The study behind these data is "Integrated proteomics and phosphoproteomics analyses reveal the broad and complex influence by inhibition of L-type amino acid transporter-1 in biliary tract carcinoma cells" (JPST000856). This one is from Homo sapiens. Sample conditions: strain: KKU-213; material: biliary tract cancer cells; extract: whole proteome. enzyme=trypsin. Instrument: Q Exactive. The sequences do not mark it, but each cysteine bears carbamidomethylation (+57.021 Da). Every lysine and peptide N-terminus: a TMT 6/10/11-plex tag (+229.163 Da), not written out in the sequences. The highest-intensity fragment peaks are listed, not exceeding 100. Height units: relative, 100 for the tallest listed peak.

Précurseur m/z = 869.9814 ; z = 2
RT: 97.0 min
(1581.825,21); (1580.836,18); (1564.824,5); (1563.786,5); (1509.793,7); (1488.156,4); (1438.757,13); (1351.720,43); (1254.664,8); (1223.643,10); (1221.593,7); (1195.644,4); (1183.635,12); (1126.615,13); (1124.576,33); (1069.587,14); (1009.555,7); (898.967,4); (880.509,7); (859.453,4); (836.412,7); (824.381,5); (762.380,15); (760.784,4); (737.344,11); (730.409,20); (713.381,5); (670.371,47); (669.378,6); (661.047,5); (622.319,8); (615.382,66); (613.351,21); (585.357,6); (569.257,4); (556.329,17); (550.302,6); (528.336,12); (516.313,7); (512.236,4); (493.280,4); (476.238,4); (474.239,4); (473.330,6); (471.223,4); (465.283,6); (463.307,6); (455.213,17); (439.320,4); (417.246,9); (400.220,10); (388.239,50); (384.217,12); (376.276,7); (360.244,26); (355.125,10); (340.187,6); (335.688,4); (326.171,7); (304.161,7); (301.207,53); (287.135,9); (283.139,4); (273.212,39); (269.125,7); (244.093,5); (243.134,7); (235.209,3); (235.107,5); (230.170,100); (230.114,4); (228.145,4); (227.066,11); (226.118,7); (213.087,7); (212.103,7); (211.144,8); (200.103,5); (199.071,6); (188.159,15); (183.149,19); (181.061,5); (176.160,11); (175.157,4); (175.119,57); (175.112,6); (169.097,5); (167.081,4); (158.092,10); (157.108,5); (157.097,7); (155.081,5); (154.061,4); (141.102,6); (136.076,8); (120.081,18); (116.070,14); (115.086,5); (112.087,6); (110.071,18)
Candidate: ASPAGGPLEDVVIER, probability 99%
Modifications: only the fixed ones; Chemical formula: C73[13C]4H128N19[15N]O25; Mass error: +1.1 ppm; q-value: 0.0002; From protein: Peptidyl-prolyl cis-trans isomerase FKBP10 (FKBP10, Q96AY3)
Peak assignments: intact tag = 230.17, y5 = 615.38, y1 = 175.12, b1 = 301.21, b2 = 388.24, b6 = 670.37, y13 = 1351.72, a1 = 273.21, b10 = 1124.58, a2 = 360.24, b5 = 613.35, y6 = 730.41, int PL-CO = 183.15, int PLED = 455.21, b4 = 556.33, y9 = 1069.59, y14 = 1438.76, y10 = 1126.62, a4 = 528.34, y11 = 1183.64, b11 = 1223.64, y3-NH3 = 400.22, y1-NH3 = 158.09, y3 = 417.25, y2-NH3 = 287.14, int PL = 211.14, y12 = 1254.66, int GGP = 212.10, b8 = 880.51, b9 = 1009.56, y4 = 516.31, y2 = 304.16, int PAG = 226.12, int LE = 243.13, a5 = 585.36, int PA-CO = 141.10, int PLE = 340.19, immonium R-NH3 = 112.09, int PA = 169.10, y6-NH3 = 713.38, int GP = 155.08, y1-H2O = 157.11, y7 = 859.45, int PAGG = 283.14, a11 = 1195.64, int PAGGPL = 493.28